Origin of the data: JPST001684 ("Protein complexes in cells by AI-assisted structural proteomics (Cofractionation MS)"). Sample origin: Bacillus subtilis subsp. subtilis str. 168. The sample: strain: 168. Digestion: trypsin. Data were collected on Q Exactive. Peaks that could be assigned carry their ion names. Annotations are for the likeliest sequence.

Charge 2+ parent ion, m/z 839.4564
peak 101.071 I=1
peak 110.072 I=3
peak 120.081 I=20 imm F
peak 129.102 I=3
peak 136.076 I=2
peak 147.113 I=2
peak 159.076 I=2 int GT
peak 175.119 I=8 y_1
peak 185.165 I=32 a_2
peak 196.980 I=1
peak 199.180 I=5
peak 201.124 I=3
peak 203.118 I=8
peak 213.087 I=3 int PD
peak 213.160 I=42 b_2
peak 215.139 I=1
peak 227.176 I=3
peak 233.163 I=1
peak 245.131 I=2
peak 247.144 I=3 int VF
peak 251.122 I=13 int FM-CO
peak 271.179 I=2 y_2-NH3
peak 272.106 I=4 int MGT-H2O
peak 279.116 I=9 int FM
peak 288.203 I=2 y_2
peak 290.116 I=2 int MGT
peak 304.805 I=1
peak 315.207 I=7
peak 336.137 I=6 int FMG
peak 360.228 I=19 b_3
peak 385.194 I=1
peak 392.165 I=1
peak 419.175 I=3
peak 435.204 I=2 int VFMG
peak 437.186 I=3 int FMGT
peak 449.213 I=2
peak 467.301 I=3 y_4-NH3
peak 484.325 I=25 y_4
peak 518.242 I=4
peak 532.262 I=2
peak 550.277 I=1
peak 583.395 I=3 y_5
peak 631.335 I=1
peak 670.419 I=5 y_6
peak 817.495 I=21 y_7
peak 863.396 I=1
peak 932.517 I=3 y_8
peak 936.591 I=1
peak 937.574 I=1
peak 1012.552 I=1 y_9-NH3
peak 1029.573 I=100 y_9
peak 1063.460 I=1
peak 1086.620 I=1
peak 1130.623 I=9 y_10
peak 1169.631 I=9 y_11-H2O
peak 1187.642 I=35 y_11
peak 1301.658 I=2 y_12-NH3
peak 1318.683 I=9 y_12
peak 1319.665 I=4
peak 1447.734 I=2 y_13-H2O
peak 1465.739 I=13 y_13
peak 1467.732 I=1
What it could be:
- IVFMGTPDFSVPVLR (near certain, 99%)
Error: +1.3 ppm; Measured neutral mass: 1676.898 Da; Order taken from the database: I1-V2, P12-V13